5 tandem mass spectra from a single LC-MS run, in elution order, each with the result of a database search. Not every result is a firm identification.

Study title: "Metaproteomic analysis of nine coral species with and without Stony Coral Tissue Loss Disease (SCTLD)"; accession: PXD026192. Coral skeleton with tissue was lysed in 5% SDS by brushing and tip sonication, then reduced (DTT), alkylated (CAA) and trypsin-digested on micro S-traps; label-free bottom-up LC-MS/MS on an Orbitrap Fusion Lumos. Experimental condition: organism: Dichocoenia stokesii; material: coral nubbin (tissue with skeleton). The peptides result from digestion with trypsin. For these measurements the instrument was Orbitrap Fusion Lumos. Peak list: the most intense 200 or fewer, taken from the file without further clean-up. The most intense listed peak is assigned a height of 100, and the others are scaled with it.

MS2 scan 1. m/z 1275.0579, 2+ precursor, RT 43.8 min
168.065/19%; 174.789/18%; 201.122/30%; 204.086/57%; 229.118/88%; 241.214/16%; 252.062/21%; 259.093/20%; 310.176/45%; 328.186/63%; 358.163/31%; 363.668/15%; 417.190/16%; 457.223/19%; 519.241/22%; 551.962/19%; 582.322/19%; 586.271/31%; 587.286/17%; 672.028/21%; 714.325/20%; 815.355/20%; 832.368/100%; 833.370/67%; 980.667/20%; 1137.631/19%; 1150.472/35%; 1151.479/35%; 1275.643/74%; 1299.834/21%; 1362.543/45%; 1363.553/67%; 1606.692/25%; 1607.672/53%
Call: not identified

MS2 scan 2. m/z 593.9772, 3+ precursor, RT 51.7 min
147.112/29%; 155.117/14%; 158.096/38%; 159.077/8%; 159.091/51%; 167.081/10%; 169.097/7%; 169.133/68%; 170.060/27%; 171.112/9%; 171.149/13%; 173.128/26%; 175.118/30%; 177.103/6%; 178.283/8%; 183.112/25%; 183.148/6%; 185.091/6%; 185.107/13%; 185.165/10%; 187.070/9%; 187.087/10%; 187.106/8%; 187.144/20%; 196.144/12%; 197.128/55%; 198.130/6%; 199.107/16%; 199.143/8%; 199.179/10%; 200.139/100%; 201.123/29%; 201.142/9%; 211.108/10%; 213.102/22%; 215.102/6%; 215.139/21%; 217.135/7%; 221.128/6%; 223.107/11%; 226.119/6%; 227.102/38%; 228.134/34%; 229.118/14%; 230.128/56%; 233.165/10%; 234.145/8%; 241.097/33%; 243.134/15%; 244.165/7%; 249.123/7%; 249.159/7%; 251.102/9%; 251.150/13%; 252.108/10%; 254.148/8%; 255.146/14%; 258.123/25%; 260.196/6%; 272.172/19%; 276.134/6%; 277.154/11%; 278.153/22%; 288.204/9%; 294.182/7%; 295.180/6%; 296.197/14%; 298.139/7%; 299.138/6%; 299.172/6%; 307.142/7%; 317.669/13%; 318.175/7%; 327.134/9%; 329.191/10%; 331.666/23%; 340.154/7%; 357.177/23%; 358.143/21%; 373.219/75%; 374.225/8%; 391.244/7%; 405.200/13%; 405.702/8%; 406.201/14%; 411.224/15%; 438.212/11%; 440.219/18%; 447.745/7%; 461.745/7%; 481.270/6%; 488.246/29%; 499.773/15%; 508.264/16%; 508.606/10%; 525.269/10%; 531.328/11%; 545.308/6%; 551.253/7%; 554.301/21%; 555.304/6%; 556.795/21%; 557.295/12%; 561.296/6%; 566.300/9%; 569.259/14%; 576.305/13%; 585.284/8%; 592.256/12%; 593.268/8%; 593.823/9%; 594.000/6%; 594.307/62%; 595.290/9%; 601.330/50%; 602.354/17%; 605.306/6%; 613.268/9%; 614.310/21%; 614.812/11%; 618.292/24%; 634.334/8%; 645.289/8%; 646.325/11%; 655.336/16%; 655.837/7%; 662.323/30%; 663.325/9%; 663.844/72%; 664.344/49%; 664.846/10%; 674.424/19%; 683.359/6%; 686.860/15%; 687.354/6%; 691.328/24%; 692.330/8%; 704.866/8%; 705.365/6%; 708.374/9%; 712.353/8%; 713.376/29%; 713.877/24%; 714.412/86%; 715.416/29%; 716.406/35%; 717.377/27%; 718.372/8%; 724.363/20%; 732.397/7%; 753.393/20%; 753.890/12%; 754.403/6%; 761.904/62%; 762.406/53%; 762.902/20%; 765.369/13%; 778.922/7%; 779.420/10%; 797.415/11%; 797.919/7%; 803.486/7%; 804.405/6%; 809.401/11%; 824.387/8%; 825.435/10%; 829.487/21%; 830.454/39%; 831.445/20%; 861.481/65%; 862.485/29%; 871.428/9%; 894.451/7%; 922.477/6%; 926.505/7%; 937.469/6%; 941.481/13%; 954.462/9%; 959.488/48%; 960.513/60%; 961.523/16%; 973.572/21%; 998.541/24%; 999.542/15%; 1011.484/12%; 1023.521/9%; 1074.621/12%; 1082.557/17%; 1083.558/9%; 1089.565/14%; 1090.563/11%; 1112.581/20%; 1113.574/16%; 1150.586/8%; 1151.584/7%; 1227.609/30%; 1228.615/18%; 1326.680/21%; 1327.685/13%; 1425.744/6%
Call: unknown

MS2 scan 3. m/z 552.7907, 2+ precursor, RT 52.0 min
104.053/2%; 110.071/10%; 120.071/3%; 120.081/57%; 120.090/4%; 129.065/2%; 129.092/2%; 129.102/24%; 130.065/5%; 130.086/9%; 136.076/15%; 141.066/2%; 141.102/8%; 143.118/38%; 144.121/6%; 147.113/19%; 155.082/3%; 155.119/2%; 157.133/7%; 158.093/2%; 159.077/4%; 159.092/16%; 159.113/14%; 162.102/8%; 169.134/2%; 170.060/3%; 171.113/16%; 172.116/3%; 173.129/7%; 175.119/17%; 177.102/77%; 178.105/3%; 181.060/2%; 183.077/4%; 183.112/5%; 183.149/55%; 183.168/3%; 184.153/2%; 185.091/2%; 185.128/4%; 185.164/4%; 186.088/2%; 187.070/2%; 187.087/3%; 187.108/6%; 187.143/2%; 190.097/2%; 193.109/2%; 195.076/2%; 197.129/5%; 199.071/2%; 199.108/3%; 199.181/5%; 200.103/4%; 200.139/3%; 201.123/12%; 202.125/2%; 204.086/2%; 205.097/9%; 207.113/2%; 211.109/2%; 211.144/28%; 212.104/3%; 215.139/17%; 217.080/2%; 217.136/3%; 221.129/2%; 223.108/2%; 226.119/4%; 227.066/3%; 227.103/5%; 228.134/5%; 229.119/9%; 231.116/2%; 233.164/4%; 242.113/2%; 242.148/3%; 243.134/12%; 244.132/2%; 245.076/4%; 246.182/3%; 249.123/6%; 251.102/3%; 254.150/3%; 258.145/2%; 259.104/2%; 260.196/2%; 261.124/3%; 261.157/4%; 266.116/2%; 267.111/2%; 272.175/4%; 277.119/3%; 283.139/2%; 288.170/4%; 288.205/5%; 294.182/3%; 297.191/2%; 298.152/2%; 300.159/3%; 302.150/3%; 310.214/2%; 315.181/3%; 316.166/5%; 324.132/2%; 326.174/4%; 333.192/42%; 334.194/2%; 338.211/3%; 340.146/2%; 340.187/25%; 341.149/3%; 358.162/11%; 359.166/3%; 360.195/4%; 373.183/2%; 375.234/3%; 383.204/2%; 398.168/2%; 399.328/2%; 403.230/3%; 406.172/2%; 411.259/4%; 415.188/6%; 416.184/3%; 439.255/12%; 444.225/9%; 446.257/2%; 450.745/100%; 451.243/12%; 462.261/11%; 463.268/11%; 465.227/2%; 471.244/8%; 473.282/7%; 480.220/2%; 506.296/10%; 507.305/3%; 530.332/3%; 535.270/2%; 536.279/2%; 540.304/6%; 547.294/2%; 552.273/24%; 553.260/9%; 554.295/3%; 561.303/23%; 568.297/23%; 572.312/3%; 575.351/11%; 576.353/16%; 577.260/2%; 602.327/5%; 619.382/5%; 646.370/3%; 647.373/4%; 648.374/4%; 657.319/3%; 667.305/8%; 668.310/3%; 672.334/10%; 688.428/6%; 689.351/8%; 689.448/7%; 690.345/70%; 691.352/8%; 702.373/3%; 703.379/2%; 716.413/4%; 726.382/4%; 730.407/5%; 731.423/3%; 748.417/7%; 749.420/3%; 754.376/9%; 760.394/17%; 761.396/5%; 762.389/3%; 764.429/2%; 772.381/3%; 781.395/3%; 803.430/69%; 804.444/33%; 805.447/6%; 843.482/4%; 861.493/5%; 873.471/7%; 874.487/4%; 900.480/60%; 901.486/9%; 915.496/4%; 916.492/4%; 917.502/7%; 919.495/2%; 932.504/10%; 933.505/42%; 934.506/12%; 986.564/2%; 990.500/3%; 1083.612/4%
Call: GFPLEVEWK (0.95)
Annotated peaks: 450.745 = y(7)++; 177.102 = a(2); 690.345 = y(5); 803.430 = y(6); 900.480 = y(7); 120.081 = immonium F; 183.149 = internal PL-CO; 333.192 = y(2); 211.144 = internal PL; 340.187 = internal PLE; 129.102 = y(1)-H2O; 568.297 = internal PLEVE; 561.303 = y(4); 147.113 = y(1); 215.139 = internal LE-CO; 159.092 = immonium W; 451.243 = y(7)++ isotope; 201.123 = internal EV-CO; 243.134 = internal LE; 439.255 = internal PLEV; 358.162 = internal EVE; 672.334 = y(5)-H2O; 205.097 = b(2); 901.486 = y(7) isotope; 444.225 = y(3)-H2O; 229.119 = internal EV; 130.086 = y(1)-NH3; 754.376 = b(7)-H2O; 471.244 = internal LEVE; 691.352 = y(5) isotope; 316.166 = y(2)-NH3; 187.087 = b(2)-H2O; 302.150 = b(3); 178.105 = a(2) isotope; 315.181 = y(2)-H2O; 772.381 = b(7); 359.166 = internal EVE isotope; 211.109 = internal EV-H2O; 184.153 = internal PL-CO isotope; 202.125 = internal EV-CO isotope; 334.194 = y(2) isotope

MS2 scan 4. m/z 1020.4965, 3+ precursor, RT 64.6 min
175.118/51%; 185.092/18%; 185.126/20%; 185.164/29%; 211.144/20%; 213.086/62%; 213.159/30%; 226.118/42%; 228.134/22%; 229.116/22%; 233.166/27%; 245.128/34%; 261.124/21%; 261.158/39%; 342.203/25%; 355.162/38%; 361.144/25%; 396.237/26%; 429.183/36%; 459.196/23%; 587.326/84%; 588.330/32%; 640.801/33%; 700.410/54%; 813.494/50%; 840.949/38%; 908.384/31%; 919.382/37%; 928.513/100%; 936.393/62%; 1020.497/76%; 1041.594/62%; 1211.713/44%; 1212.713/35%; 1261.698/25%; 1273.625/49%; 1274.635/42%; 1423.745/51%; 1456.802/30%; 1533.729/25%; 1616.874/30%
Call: QYHYTGWPDVGSPDSGTGLIDLIGQVQR (0.90)
Annotated peaks: 928.513 = y(8); 587.326 = y(5); 1020.497 = parent+++; 1041.594 = y(9); 213.086 = internal PD; 936.393 = b(7); 700.410 = y(6); 175.118 = y(1); 813.494 = y(7); 1211.713 = y(11); 919.382 = b(7)-NH3; 429.183 = b(3); 1212.713 = y(11) isotope; 588.330 = y(5) isotope; 1456.802 = y(14); 342.203 = internal LID; 459.196 = internal HYTG; 229.116 = internal ID; 228.134 = internal QV; 185.092 = internal SP

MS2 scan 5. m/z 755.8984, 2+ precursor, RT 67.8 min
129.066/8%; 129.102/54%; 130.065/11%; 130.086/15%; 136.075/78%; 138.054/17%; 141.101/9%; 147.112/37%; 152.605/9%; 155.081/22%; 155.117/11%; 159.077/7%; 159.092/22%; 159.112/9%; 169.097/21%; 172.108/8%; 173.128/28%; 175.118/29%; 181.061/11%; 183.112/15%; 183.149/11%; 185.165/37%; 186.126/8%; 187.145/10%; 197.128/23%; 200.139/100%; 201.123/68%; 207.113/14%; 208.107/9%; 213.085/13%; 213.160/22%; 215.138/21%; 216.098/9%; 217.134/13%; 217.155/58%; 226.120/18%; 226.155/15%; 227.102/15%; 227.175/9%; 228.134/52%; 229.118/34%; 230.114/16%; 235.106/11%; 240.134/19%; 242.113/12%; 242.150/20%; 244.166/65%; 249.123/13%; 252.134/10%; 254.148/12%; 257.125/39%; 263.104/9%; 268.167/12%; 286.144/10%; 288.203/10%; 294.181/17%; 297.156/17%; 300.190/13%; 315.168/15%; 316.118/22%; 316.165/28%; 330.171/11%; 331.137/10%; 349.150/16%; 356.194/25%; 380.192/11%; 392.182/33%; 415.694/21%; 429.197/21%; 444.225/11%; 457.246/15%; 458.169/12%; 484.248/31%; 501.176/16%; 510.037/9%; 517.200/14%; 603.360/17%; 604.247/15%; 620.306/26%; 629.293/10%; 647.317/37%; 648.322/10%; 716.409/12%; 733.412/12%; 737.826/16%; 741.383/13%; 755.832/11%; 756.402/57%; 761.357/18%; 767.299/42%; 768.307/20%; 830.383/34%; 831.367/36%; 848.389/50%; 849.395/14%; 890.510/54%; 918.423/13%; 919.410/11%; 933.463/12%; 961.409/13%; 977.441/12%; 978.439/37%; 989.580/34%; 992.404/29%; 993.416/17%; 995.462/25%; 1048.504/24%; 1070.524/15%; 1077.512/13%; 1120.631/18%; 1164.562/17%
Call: NIQQYNSFVSLVV (0.90)
Annotated peaks: 200.139 = a(2); 136.075 = immonium Y; 217.155 = y(2); 228.134 = b(2); 848.389 = b(7); 647.317 = b(5); 978.439 = b(8)-NH3; 831.367 = b(7)-NH3; 830.383 = b(7)-H2O; 484.248 = b(4); 356.194 = b(3); 995.462 = b(8); 761.357 = b(6); 349.150 = internal NSF; 849.395 = b(7) isotope; 1077.512 = b(9)-NH3; 300.190 = internal VSL; 977.441 = b(8)-H2O; 648.322 = b(5) isotope